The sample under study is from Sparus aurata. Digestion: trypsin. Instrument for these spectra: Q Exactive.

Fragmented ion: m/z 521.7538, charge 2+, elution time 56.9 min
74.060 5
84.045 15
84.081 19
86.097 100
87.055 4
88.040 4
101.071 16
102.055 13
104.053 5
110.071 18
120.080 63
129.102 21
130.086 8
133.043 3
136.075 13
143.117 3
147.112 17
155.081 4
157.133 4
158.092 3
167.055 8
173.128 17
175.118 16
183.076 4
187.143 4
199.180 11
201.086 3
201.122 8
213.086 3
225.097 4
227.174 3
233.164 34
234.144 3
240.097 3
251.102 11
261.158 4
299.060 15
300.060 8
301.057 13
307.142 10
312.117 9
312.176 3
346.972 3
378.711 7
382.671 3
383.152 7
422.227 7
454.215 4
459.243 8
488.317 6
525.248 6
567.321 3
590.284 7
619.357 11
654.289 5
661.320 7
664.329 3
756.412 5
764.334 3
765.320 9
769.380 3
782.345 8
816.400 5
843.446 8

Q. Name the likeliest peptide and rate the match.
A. FIQEAFC[Carbamidomethyl]K, 99%

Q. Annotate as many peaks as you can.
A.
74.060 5 unassigned
84.045 15 E-H2O immonium
84.081 19 K-NH3 immonium
86.097 100 L/I immonium
87.055 4 unassigned
88.040 4 unassigned
101.071 16 Q immonium
102.055 13 E immonium
104.053 5 unassigned
110.071 18 unassigned
120.080 63 F immonium
129.102 21 y1-H2O
130.086 8 y1-NH3
133.043 3 C(cam) immonium
136.075 13 unassigned
143.117 3 unassigned
147.112 17 y1
155.081 4 unassigned
157.133 4 unassigned
158.092 3 unassigned
167.055 8 unassigned
173.128 17 unassigned
175.118 16 unassigned
183.076 4 int(EA-H2O)
187.143 4 unassigned
199.180 11 unassigned
201.086 3 int(EA)
201.122 8 unassigned
213.086 3 unassigned
225.097 4 unassigned
227.174 3 unassigned
233.164 34 a2
234.144 3 unassigned
240.097 3 unassigned
251.102 11 unassigned
261.158 4 b2
299.060 15 unassigned
300.060 8 unassigned
301.057 13 unassigned
307.142 10 y2
312.117 9 unassigned
312.176 3 unassigned
346.972 3 unassigned
378.711 7 unassigned
382.671 3 y6-H2O^2
383.152 7 unassigned
422.227 7 unassigned
454.215 4 y3
459.243 8 unassigned
488.317 6 unassigned
525.248 6 y4
567.321 3 unassigned
590.284 7 unassigned
619.357 11 unassigned
654.289 5 y5
661.320 7 unassigned
664.329 3 unassigned
756.412 5 unassigned
764.334 3 y6-H2O
765.320 9 y6-NH3
769.380 3 unassigned
782.345 8 y6
816.400 5 unassigned
843.446 8 unassigned
Apparently also in the isolation window: SLSHMLTVR (2+, m/z 522.29): 175.118 = y1, 201.122 = b2, 488.317 = y4, 619.357 = y5, 756.412 = y6, 843.446 = y7